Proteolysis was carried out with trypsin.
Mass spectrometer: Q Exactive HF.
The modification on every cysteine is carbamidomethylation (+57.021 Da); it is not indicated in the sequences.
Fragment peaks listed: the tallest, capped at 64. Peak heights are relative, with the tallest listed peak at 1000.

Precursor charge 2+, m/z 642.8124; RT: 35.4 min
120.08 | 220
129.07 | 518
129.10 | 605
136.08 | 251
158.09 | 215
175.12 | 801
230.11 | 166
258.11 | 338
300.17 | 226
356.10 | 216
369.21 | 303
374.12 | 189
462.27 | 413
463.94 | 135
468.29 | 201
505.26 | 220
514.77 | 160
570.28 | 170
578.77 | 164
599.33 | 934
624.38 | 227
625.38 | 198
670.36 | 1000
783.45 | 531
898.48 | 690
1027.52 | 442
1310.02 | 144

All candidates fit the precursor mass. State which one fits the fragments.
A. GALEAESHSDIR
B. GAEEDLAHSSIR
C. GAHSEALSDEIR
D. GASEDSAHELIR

(B)
b and y ions with a match: 3 for A, 9 for B, 3 for C and 3 for D.

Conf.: 99%
Fragment ions:
| m/z | ion |
|---|---|
| 175.12 | y1 |
| 462.27 | y4 |
| 599.33 | y5 |
| 670.36 | y6 |
| 783.45 | y7 |
| 898.48 | y8 |
| 1027.52 | y9 |
| 129.07 | b2 |
| 258.11 | b3 |
| 158.09 | y1-NH3 |
| 505.26 | y9-H2O 2+ |
| 570.28 | y10-NH3 2+ |
| 230.11 | a3 |
| 374.12 | int. EED |